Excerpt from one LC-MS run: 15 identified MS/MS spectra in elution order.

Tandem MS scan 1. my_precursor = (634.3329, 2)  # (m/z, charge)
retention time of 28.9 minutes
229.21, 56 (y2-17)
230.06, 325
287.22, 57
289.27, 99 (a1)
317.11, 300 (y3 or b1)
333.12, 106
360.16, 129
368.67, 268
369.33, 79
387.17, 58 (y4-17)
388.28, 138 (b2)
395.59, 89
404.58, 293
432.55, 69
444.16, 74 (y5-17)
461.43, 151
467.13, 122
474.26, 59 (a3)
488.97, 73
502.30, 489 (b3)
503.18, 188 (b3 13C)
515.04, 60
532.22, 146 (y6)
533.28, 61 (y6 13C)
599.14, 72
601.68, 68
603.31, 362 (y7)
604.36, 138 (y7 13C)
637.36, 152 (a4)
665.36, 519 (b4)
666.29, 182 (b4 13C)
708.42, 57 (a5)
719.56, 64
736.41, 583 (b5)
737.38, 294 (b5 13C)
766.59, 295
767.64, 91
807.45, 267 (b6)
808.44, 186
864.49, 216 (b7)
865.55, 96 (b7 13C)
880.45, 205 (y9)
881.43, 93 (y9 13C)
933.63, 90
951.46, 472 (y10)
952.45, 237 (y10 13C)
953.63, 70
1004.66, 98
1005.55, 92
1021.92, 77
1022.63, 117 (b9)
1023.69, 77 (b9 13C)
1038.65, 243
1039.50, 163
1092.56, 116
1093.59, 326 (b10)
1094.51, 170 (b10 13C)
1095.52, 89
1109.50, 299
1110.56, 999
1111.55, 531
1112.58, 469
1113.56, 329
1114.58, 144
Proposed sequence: (+229.16)-SANYAAGSAAR
How sure: confident, 99%
Elemental formula: C50[13C]4H87N16[15N]O18 | Calculated monoisotopic mass: 1266.6520 Da | Measured neutral mass: 1266.651 Da

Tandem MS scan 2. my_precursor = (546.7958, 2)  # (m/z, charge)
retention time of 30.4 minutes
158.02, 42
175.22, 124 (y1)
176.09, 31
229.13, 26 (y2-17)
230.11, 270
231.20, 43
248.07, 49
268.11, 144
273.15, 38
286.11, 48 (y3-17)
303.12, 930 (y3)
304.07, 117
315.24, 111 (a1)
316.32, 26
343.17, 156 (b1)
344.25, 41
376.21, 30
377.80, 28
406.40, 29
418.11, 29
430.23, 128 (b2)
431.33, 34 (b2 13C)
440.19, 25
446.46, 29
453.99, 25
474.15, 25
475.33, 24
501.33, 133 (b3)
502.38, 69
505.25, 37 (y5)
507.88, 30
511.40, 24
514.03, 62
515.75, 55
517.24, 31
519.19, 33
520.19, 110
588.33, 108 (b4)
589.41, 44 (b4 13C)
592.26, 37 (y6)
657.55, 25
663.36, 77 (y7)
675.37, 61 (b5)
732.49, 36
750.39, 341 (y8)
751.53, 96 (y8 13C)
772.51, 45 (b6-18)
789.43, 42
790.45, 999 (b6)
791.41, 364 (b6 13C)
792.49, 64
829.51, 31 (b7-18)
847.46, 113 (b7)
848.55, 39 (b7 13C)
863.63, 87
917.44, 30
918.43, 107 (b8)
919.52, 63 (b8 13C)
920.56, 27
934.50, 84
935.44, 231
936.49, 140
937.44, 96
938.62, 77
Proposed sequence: (+229.16)-ISASSDGAR
How sure: confident, 99%
Elemental formula: C41[13C]4H78N13[15N]O17 | Calculated monoisotopic mass: 1091.5774 Da | Measured neutral mass: 1091.577 Da

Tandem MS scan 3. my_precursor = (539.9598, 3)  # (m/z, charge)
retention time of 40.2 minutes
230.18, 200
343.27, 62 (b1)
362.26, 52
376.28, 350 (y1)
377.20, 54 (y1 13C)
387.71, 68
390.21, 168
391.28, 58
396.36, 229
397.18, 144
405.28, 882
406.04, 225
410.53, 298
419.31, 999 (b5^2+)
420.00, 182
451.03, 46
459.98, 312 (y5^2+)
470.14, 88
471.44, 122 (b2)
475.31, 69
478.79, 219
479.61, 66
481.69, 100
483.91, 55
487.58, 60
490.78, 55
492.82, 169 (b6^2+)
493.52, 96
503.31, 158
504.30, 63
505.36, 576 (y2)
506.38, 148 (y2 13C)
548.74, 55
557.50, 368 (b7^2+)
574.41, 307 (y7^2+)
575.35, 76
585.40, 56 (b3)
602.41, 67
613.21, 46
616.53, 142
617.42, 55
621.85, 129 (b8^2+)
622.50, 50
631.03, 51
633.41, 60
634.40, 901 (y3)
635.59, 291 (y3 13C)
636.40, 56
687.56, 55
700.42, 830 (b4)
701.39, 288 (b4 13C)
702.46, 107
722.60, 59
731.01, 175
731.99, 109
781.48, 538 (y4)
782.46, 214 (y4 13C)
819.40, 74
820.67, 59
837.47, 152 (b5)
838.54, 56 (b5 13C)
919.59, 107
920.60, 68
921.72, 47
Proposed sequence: (+229.16)-IQNDHFEEK(+229.16)
How sure: confident, 99%
Elemental formula: C66[13C]8H114N16[15N]2O22 | Calculated monoisotopic mass: 1616.8564 Da | Measured neutral mass: 1616.858 Da

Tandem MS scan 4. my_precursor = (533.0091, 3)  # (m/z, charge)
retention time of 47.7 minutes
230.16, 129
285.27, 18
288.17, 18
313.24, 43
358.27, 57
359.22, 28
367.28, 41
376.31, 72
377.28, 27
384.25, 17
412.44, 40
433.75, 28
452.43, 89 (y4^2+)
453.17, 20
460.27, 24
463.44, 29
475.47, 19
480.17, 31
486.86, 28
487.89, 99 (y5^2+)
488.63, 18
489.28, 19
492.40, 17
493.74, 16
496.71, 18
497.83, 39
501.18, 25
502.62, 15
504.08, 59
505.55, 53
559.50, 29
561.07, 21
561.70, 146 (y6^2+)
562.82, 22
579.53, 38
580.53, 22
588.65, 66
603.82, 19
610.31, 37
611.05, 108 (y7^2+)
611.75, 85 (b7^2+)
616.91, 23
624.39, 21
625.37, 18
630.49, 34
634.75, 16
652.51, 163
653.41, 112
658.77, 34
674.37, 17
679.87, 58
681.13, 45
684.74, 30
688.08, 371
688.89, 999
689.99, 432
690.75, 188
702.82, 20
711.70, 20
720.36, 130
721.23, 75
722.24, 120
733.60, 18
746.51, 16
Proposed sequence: (+229.16)-M(+15.99)VFAGIK(+229.16)K(+229.16)
How sure: fairly confident, 85%
Elemental formula: C66[13C]12H132N13[15N]3O16S | Calculated monoisotopic mass: 1596.0042 Da | Measured neutral mass: 1596.005 Da

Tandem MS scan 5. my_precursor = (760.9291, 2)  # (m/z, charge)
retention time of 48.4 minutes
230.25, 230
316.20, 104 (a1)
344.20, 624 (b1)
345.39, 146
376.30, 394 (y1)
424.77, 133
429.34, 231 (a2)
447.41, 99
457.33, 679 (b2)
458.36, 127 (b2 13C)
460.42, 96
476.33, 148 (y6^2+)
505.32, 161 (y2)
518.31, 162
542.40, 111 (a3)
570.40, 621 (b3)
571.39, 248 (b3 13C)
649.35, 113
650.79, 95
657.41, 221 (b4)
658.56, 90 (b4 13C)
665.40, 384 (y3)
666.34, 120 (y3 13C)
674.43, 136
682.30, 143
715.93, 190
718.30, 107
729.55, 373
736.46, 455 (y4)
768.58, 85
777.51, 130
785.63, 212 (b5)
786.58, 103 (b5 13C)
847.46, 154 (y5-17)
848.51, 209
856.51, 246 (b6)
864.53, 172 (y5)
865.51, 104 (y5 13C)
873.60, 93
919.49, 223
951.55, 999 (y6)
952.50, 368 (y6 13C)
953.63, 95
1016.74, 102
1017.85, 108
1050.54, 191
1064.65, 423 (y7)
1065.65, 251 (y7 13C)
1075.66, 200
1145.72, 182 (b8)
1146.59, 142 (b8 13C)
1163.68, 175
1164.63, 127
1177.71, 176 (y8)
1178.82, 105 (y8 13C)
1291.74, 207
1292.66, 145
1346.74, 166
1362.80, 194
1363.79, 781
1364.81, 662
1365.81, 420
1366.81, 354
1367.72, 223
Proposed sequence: (+229.16)-NLLSQAC(+57.02)EK(+229.16)
How sure: confident, 99%
Elemental formula: C59[13C]8H115N15[15N]2O20S | Calculated monoisotopic mass: 1519.8434 Da | Measured neutral mass: 1519.844 Da

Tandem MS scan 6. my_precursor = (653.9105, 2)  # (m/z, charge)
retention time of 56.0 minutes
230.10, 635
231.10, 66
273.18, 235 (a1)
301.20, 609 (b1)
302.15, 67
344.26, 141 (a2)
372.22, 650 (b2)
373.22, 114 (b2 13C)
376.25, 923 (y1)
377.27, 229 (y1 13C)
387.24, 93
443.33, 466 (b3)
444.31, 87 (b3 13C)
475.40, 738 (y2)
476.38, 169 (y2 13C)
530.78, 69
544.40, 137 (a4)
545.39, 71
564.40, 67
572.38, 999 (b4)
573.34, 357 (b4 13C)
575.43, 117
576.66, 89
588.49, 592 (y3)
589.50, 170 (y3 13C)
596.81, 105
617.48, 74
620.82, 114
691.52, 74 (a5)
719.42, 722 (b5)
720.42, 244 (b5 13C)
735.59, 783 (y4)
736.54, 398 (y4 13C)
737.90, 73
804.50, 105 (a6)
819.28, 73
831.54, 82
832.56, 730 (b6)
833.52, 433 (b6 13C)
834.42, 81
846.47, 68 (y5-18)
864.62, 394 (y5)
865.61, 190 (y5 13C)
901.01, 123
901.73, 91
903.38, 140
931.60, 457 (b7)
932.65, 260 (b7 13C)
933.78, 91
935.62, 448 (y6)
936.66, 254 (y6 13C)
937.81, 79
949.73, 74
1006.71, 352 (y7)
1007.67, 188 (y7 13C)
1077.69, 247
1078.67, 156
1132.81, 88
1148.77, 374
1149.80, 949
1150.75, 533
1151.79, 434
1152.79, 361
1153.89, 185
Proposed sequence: (+229.16)-AAAEFLVK(+229.16)
How sure: confident, 99%
Elemental formula: C56[13C]8H105N11[15N]2O15 | Calculated monoisotopic mass: 1305.8062 Da | Measured neutral mass: 1305.806 Da

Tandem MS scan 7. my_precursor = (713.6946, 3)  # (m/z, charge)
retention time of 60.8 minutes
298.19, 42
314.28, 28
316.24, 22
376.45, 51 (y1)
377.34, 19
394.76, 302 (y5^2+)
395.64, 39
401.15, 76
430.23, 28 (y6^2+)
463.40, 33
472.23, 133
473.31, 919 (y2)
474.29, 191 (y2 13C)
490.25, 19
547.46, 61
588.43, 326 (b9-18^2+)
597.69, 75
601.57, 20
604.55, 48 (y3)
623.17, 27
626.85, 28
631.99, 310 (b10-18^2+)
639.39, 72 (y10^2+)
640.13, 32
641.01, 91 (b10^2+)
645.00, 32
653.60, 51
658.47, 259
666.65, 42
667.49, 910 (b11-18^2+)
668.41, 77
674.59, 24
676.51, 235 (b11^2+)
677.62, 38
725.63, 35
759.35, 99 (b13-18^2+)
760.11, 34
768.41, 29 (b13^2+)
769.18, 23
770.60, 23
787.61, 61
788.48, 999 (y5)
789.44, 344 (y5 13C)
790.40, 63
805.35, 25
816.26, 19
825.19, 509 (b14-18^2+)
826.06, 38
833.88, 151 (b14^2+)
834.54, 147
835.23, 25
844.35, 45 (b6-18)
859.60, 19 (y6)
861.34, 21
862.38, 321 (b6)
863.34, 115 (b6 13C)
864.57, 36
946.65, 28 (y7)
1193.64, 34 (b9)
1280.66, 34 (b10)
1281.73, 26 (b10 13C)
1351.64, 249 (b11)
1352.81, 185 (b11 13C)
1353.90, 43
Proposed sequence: (+229.16)-MDAPSMPSFSAPSMPK(+229.16)
How sure: confident, 99%
Elemental formula: C88[13C]8H153N19[15N]2O27S3 | Calculated monoisotopic mass: 2138.0616 Da | Measured neutral mass: 2138.062 Da

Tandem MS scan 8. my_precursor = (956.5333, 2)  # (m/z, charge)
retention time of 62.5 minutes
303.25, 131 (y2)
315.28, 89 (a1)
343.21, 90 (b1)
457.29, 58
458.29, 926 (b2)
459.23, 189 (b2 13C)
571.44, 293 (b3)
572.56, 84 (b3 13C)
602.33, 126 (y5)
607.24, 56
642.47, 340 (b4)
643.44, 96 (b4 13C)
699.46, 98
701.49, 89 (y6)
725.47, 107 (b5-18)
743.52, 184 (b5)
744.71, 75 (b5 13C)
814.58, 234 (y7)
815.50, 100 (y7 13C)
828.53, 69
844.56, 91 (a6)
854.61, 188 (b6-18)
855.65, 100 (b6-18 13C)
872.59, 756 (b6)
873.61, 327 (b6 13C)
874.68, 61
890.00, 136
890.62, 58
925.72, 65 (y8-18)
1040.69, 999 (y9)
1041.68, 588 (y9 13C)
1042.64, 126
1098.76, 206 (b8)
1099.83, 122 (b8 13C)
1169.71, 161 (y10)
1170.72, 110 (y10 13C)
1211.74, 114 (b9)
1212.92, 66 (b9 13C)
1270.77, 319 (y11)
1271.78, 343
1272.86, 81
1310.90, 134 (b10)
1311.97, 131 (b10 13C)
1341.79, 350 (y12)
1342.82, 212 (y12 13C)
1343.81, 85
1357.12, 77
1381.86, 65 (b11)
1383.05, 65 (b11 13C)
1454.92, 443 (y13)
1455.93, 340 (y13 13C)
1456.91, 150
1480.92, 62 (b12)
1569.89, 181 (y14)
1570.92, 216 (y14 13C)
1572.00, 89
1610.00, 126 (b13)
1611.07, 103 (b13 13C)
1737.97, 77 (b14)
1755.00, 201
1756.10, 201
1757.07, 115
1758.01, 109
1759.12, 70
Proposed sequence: (+229.16)-IDLATEPELVAVEQR
How sure: confident, 99%
Elemental formula: C81[13C]4H143N20[15N]O28 | Calculated monoisotopic mass: 1911.0516 Da | Measured neutral mass: 1911.052 Da

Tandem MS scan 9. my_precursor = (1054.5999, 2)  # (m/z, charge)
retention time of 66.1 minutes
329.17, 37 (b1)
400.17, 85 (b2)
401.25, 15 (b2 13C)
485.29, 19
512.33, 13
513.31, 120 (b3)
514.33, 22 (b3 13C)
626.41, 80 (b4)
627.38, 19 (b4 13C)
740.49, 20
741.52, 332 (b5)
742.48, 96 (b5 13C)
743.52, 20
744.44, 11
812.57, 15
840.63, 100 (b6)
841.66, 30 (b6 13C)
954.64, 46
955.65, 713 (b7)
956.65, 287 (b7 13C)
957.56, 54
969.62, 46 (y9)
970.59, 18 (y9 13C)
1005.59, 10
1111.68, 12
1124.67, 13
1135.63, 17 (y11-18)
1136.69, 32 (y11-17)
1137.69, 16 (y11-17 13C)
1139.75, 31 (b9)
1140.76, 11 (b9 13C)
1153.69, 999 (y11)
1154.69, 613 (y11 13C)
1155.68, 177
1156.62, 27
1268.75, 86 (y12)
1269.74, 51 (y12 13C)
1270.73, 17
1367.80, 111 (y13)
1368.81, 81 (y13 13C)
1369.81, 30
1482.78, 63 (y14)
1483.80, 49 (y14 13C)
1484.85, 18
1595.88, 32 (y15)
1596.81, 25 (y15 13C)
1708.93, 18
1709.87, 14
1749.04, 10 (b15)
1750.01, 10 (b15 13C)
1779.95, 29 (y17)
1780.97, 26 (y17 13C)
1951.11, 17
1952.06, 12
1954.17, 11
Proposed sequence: (+229.16)-VALLDVDPSPQSALLGQR
How sure: confident, 99%
Elemental formula: C90[13C]4H159N24[15N]O29 | Calculated monoisotopic mass: 2107.1840 Da | Measured neutral mass: 2107.185 Da

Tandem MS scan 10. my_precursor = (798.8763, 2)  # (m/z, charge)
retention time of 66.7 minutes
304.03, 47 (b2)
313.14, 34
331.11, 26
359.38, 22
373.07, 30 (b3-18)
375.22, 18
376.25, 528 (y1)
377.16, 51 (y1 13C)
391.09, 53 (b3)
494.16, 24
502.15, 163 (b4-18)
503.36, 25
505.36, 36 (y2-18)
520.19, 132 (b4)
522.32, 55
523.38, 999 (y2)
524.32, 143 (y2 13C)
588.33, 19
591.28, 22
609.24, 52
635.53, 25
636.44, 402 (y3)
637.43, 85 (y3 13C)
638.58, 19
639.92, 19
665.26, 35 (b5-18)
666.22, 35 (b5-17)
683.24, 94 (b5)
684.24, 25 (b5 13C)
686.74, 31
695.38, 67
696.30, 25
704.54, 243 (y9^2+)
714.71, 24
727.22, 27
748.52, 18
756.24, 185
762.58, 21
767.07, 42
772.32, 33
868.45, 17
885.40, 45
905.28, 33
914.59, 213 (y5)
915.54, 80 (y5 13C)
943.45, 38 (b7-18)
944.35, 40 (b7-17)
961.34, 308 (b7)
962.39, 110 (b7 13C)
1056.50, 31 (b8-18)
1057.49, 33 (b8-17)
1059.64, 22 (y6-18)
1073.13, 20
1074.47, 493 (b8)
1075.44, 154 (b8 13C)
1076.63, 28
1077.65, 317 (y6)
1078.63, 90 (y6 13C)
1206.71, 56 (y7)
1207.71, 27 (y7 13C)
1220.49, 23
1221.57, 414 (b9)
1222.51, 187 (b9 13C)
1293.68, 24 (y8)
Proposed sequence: (+42.01)-M(+15.99)NSEYDYLFK(+229.16)
How sure: confident, 99%
Elemental formula: C70[13C]4H106N13[15N]O23S | Calculated monoisotopic mass: 1595.7381 Da | Measured neutral mass: 1595.738 Da

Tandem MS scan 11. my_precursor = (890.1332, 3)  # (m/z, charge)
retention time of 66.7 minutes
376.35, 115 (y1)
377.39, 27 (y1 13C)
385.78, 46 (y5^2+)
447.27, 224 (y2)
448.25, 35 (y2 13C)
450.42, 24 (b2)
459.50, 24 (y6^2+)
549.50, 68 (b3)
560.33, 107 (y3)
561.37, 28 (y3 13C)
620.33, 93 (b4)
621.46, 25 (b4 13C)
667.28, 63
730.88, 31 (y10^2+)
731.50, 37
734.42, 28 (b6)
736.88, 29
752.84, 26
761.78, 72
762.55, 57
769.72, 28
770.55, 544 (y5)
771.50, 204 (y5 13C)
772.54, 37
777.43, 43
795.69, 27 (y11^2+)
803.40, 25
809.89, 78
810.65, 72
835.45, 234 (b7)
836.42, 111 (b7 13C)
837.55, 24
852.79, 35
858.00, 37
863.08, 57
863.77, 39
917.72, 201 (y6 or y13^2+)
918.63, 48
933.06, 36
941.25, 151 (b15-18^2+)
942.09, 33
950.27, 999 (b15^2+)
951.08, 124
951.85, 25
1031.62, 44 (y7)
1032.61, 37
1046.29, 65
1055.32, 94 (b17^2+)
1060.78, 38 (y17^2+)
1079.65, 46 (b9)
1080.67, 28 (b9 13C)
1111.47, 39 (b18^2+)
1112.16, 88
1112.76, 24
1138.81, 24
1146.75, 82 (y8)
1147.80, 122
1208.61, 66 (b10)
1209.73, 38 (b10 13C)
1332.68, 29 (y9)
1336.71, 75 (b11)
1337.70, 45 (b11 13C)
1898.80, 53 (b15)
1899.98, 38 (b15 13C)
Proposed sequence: (+229.16)-GYVAGGTPFEQWDNM(+15.99)PLLAK(+229.16)
How sure: confident, 99%
Elemental formula: C117[13C]8H188N26[15N]2O34S | Calculated monoisotopic mass: 2667.3773 Da | Measured neutral mass: 2667.378 Da

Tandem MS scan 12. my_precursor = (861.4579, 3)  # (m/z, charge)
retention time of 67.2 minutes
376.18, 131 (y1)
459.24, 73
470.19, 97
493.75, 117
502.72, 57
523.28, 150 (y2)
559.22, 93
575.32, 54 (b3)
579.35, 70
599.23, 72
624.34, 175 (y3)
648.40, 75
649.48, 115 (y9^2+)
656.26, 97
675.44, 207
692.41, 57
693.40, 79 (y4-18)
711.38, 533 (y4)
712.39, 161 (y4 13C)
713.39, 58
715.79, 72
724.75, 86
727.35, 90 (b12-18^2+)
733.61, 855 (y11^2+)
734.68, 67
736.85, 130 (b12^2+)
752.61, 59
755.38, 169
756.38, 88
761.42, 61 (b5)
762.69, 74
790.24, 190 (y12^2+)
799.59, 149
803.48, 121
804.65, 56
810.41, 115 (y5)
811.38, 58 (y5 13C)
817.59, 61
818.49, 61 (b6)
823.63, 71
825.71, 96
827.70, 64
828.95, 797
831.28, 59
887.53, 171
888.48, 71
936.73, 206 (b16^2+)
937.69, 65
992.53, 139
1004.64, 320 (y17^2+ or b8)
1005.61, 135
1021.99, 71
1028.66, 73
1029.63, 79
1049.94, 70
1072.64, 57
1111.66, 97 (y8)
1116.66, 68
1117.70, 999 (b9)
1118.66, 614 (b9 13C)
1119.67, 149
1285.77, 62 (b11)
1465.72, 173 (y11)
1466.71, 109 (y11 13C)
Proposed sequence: (+229.16)-FVVGEGSVIPAWDEGVSTM(+15.99)K(+229.16)
How sure: confident, 99%
Elemental formula: C111[13C]8H186N24[15N]2O35S | Calculated monoisotopic mass: 2581.3504 Da | Measured neutral mass: 2581.352 Da

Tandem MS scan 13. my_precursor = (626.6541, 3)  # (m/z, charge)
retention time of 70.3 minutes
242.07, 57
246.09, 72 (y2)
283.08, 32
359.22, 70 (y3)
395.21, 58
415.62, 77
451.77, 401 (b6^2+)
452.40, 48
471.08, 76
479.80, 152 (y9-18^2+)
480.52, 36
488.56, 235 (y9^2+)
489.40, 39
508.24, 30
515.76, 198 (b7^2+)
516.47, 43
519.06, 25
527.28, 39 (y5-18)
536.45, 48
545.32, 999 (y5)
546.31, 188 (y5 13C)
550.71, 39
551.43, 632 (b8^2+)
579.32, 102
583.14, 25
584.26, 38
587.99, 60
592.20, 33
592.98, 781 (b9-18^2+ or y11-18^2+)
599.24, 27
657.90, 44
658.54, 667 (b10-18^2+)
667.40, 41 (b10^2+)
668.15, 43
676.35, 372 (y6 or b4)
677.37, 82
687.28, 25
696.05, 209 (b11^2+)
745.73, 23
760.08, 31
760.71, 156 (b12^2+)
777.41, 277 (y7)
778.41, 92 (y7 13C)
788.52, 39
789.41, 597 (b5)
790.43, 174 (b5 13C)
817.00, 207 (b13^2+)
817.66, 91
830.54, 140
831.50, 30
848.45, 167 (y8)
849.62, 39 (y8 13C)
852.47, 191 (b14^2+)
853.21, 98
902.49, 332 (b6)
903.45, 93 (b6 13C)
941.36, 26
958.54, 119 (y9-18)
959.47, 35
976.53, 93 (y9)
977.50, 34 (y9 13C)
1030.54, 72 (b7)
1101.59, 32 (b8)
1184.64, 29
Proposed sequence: (+229.16)-SDEDIIQATMGELAR
How sure: confident, 99%
Elemental formula: C75[13C]4H133N20[15N]O29S | Calculated monoisotopic mass: 1876.9403 Da | Measured neutral mass: 1876.940 Da

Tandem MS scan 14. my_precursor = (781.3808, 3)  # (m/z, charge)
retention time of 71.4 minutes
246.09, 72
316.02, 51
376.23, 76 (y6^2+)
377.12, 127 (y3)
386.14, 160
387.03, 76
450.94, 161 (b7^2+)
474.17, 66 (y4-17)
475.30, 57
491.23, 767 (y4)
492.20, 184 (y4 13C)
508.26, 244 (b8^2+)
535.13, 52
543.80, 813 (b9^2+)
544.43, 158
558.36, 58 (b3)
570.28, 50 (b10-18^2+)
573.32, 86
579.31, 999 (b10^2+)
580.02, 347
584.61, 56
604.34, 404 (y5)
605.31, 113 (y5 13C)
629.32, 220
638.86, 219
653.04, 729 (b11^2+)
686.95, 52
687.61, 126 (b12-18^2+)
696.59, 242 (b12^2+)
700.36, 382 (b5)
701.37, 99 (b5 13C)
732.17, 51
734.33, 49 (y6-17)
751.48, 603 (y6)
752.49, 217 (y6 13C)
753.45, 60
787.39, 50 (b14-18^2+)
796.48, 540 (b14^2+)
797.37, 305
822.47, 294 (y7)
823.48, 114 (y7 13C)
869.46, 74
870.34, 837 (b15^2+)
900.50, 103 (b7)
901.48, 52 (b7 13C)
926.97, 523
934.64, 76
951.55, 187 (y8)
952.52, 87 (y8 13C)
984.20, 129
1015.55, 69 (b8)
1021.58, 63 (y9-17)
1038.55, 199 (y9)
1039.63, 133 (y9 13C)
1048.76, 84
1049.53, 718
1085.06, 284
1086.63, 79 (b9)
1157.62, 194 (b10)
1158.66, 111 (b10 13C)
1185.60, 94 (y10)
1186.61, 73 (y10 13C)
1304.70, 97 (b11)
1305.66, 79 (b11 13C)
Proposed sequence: (+229.16)-EQAAAAEDAAFSEAFLNMAR
How sure: confident, 99%
Elemental formula: C98[13C]4H157N26[15N]O34S | Calculated monoisotopic mass: 2341.1212 Da | Measured neutral mass: 2341.121 Da

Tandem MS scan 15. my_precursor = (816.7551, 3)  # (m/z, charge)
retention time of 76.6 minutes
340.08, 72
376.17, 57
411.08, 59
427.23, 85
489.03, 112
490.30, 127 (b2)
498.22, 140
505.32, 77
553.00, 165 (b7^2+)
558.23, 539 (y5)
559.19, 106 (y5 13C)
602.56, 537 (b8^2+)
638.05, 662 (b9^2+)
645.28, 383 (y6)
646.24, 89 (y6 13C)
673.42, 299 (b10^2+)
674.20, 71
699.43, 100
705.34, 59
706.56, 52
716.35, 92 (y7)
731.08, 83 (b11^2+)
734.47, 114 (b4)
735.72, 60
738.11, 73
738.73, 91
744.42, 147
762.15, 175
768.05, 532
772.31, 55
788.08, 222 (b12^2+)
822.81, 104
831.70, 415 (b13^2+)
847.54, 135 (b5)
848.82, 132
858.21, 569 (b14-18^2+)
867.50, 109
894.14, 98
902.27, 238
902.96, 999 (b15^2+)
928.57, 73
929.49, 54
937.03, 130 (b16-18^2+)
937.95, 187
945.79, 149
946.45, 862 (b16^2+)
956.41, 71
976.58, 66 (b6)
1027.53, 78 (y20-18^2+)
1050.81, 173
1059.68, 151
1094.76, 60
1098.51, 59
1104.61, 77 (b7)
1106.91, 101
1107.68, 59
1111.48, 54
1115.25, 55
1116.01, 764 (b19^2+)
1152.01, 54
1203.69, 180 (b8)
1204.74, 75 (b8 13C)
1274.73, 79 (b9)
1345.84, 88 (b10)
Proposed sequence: (+229.16)-FLPFIEQVAADNSAASPEIAE
How sure: fairly confident, 90%
Elemental formula: C108[13C]4H171N24[15N]O36 | Calculated monoisotopic mass: 2447.2423 Da | Measured neutral mass: 2447.243 Da

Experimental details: The material is from Pelagomonas calceolata. Cell pellets lysed, proteins reduced, alkylated, trypsin digested, C18 desalted, TMT10plex labelled with pooled reference channels, five sets fractionated by high-pH C18 and analysed on an LTQ Orbitrap Velos. Recorded for this sample: strain: CCMP1756; material: cells; medium: Aquil synthetic seawater; mixed conditions: iron replete, deplete and resupply at high and low light, day and night, plus pooled reference; fraction: 4. Protease: trypsin. Instrument: LTQ Orbitrap Velos; fragmentation: CID. Fragments were measured at unit resolution, so match them within 0.5 m/z.